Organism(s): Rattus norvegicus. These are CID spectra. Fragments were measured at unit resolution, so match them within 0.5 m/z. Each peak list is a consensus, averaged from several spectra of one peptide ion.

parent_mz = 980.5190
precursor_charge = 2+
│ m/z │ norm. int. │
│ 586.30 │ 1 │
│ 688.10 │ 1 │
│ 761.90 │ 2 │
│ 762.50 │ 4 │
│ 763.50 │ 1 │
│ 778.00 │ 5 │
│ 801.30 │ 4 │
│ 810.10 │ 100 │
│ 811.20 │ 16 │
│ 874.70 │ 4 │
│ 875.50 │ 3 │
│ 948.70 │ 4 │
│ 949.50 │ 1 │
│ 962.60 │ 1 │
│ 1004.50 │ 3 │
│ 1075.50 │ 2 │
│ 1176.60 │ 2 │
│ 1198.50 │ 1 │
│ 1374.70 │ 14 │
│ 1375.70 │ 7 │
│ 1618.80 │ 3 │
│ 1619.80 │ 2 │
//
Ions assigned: 762.50: y8+ | 1004.50: y10+ | 1075.50: y11+ | 1176.60: y12+ | 1374.70: y14+ | 1618.80: y16+ | 810.10: y16++ | 874.70: y17++ | 586.30: b5+ | 1198.50: b11+ | 763.50: y8+ 13C | 1375.70: y14+ 13C | 1619.80: y16+ 13C
Likeliest peptide: VLEPM(ox)PTTAEISTSGAVLK - 0.90
Mods: oxidation on M5
Share of listed intensity explained: 80%
Species: Rattus norvegicus
Order taken from the database: V1-L2, P4-M5, P6-T7, E10-I11, S12-K19